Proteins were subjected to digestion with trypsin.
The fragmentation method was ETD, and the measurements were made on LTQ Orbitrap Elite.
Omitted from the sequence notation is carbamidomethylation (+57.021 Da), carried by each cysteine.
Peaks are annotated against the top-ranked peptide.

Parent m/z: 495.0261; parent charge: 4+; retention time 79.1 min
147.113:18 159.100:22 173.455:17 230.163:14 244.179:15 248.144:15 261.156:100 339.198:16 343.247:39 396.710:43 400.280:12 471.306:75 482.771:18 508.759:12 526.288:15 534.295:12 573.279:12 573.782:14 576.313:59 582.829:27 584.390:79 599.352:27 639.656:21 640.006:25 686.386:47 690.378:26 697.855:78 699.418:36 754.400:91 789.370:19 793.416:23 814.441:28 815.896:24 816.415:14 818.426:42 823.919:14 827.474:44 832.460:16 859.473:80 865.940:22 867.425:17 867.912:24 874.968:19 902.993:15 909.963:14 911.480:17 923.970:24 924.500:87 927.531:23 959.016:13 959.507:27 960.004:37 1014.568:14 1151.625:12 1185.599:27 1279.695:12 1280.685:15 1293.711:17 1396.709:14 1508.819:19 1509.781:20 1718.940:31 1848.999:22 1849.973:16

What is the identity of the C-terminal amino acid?
Lysine, K.

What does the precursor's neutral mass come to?
From (m/z − 1.00728) × 4 we get 1976.075 Da.

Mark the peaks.
147.113 [y1] | 230.163 [z2] | 343.247 [z3] | 471.306 [z4] | 584.390 [z5] | 699.418 [z6] | 827.474 [z7] | 482.771 [z8^2] | 526.288 [z9^2] | 582.829 [z10^2] | 690.378 [z12^2] | 859.473 [z15^2] | 261.156 [c2] | 599.352 [c5] | 686.386 [c6] | 814.441 [c7] | 927.531 [c8] | 1014.568 [c9] | 1151.625 [c10] | 576.313 [c10^2] | 697.855 [c12^2] | 754.400 [c13^2] | 818.426 [c14^2] | 874.968 [c15^2] | 924.500 [c16^2] | 1293.711 [z11+H] | 1508.819 [z13+H] | 1718.940 [z15+H]

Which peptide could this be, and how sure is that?
DKLPQSQLSHQDLQLVK
P(correct): 99%

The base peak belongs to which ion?
m/z 261.156: c2, the first 2 residues (DK), charge 1+.

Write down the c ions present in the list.
c2, c5, c6, c7, c8, c9, c10, c12, c13, c14, c15 and c16.